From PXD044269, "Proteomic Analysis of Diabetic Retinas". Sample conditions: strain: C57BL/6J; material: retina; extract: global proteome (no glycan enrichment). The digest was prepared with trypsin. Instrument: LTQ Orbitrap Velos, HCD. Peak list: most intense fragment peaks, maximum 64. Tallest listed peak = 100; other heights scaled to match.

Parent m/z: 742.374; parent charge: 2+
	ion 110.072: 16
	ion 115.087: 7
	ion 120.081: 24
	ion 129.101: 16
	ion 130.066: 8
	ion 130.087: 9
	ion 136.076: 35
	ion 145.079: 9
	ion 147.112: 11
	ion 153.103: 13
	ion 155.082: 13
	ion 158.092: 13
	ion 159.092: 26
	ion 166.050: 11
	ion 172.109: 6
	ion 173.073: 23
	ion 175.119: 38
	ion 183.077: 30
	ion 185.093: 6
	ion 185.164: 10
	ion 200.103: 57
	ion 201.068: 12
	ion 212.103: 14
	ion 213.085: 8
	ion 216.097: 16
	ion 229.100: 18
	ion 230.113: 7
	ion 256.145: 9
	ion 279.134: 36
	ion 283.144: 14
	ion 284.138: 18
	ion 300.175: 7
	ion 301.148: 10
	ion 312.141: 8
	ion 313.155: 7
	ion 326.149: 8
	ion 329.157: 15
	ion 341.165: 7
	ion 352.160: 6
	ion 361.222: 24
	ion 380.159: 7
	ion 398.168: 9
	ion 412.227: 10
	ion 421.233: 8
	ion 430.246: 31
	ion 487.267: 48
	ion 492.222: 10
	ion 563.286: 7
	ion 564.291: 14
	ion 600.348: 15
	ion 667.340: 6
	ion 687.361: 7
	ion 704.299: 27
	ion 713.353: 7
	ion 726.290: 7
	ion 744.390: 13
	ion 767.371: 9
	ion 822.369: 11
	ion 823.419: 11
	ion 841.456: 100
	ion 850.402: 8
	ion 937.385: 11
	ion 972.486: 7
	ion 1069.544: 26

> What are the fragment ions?
y_8 841.456
b_2 200.103
y_4 487.267
y_3 430.246
b_2-NH3 183.077
immonium W 159.092
y_10 1069.544
int. PW 284.138
int. PM 229.100
y_1-H2O 129.101
int. TN 216.097
y_5 600.348
int. NP 212.103
b_3-H2O 283.144
y_7 744.390
int. PG 155.082
y_1 147.112
b_3 301.148
y_8-H2O++ 412.227
b_4-NH3 398.168
y_1-NH3 130.087
int. PW-CO 256.145
y_8++ 421.233
y_9 972.486
int. QT 230.113
a_2 172.109

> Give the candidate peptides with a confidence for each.
#1 AQTNPMPGSLGPWK (prob. 99%)

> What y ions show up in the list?
y1, y3, y4, y5, y7, y8, y9 and y10.

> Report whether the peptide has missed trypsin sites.
Missed cleavages: none.

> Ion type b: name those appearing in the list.
b2 and b3.